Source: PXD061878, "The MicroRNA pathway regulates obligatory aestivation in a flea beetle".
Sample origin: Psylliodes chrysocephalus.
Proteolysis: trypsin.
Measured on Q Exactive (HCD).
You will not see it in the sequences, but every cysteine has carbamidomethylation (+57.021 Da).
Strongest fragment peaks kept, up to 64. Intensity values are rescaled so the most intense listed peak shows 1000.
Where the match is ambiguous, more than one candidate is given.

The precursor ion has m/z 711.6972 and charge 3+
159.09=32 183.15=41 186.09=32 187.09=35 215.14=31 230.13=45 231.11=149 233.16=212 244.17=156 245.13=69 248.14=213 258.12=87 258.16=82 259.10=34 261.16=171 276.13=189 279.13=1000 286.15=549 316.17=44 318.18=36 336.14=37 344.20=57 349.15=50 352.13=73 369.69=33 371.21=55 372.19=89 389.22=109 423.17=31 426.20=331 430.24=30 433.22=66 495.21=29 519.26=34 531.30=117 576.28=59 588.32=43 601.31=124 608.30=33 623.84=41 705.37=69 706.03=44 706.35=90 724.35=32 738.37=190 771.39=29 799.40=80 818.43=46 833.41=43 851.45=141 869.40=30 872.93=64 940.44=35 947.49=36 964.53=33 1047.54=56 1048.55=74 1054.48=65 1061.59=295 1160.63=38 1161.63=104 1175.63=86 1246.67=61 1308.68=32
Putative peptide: QFIFGMYANPIIHGNWPK
ID confidence: confident, 99%
Modified residues: none; Formula: C103H145N25O23S; Precursor error: +1.5 ppm; Intensity explained: 52%; Bond coverage: 13 of 17; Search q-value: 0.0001
Fragment annotation: 159.09 imm(W); 186.09 int(AN); 233.16 int(FI-28); 244.17 y2; 248.14 a2; 258.12 b2-18; 261.16 int(FI); 276.13 b2; 318.18 int(IFG); 336.14 int(FGM); 349.15 int(YAN); 352.13 int(GMY); 369.69 y6^2; 371.21 b3-18; 372.19 b3-17; 389.22 b3; 423.17 int(GMYA); 430.24 y3; 495.21 int(HGNW); 519.26 b4-17; 531.30 y9^2; 576.28 b5-17; 588.32 y10^2; 601.31 y5; 623.84 y11^2; 705.37 y12^2; 706.03 precursor-17^3; 724.35 b6; 738.37 y6; 799.40 y14^2; 851.45 y7; 869.40 b7-18; 872.93 y15^2; 940.44 b8-18; 964.53 y8; 1054.48 b9-18; 1061.59 y9; 1175.63 y10; 1246.67 y11